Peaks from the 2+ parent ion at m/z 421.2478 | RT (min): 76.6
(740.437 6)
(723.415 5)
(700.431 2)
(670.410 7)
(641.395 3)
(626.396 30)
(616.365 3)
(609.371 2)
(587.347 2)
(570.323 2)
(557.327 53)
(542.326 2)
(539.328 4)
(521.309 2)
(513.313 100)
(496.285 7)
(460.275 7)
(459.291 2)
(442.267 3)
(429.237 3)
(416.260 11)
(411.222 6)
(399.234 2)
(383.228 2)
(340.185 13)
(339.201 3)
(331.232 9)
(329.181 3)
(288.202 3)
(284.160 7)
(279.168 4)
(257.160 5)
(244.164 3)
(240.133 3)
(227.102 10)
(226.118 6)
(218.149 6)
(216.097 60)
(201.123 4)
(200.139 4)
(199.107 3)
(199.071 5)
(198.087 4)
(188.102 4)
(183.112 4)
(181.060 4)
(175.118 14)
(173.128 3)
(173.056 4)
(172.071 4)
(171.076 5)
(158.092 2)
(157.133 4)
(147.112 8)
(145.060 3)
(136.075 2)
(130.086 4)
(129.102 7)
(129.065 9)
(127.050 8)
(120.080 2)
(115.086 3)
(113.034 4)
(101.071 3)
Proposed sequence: TNLPQIR
How sure: secure
Close rivals: none
Mods: none
Elemental formula: C36H64N12O11
Calculated mass: 840.4818 Da
Precursor error: -0.8 ppm
Explained intensity: 53%
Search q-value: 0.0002
Organism: Vibrio cholerae
Measured neutral mass: 840.481 Da
Explained peaks:
mz,ion
101.071,imm(Q)
158.092,y1-NH3+
175.118,y1+
188.102,a2+
198.087,b2-H2O+
199.071,b2-NH3+
216.097,b2+
226.118,internal PQ
257.160,y4++
288.202,y2+
329.181,b3+
339.201,internal LPQ
399.234,y3-NH3+
416.260,y3+
496.285,y4-NH3+
513.313,y4+
609.371,y5-NH3+
626.396,y5+
723.415,y6-NH3+
740.437,y6+

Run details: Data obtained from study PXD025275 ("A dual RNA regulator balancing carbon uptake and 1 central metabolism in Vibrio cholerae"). The specimen is from Vibrio cholerae O1 biovar El Tor str. N16961. The sample: material: cell lysate immunoprecipitate; genotype: wild type with SPA-tagged vcdP over-expression plasmid; treatment: anti-FLAG pull-down; medium: LB; time: mid-log phase. The digesting enzyme was trypsin. Peptides were fragmented with HCD and the spectra were recorded on Q Exactive Plus.